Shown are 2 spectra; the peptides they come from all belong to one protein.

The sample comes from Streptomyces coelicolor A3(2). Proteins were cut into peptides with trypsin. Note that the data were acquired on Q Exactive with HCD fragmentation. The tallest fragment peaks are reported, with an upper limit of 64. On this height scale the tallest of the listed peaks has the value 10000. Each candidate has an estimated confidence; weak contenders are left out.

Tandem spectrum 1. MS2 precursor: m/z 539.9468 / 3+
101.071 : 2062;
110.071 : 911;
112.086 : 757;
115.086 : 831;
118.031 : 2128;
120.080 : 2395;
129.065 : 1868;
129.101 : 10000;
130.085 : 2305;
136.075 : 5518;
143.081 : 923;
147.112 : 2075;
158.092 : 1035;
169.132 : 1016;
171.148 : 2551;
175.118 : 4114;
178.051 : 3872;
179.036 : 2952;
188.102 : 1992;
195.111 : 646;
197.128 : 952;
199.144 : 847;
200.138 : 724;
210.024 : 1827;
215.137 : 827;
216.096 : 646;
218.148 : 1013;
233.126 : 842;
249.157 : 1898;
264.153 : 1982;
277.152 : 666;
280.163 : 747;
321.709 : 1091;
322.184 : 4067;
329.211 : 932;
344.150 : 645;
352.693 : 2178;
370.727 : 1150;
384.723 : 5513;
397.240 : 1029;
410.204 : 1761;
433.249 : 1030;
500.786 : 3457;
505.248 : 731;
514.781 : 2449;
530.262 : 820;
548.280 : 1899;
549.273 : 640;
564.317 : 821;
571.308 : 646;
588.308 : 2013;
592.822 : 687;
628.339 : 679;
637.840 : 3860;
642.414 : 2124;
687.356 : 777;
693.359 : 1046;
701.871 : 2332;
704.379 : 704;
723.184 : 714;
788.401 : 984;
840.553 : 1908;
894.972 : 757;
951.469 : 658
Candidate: NTQVVKEDRPEFR (very high)
Assignments:
101.071,Imm-Q
112.086,Imm-R-NH3
120.080,Imm-F
158.092,y1-NH3
175.118,y1
188.102,a2
216.096,b2
322.184,y2
344.150,b3
352.693,y5(2+)
410.204,y6(2+)
548.280,y4
588.308,y9(2+)
637.840,y10(2+)
687.356,y5-NH3
693.359,y11-NH3(2+)
701.871,y11(2+)
704.379,y5

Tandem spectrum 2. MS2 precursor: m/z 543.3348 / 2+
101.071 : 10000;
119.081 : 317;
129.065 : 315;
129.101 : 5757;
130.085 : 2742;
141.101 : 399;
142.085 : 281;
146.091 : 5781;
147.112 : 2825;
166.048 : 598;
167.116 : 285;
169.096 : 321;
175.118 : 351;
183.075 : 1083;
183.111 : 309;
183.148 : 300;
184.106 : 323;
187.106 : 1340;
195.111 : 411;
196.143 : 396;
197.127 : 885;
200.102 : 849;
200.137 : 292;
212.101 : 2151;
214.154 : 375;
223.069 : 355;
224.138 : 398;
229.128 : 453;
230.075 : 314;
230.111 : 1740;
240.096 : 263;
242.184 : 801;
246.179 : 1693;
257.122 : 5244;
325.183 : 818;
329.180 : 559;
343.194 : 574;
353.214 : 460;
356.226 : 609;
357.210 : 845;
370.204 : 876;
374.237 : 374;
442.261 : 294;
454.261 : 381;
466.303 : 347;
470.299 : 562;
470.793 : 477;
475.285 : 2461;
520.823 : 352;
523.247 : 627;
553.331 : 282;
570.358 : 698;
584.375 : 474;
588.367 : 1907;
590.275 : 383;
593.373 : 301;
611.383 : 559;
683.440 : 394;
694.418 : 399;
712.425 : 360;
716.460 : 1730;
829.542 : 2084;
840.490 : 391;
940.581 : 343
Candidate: [Carbamidomethyl]-AQLKITQVK (high)
Assignments:
101.071,a1
129.065,b1
129.101,y1-H2O
130.085,y1-NH3
147.112,y1
212.101,int TQ-H2O
229.128,a2
230.111,int TQ
240.096,b2-NH3
242.184,int LK
246.179,y2
257.122,b2
325.183,int ITQ-H2O
329.180,int TQV
343.194,int ITQ
356.226,y3-H2O
357.210,y3-NH3
370.204,b3
374.237,y3
442.261,int ITQV
470.299,y8-H2O(2+)
470.793,y8-NH3(2+)
475.285,y4
570.358,y5-H2O
588.367,y5
593.373,b5-H2O
611.383,b5
694.418,b6-H2O
712.425,b6
716.460,y6
829.542,y7
840.490,b7
940.581,y8-NH3

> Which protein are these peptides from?
Large ribosomal subunit protein uL30 (rpmD, P46789).

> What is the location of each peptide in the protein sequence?
AQLKITQVK (2-10), NTQVVKEDRPEFR (32-44).

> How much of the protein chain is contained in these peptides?
The coverage comes to 22 of 60 residues, or 37%.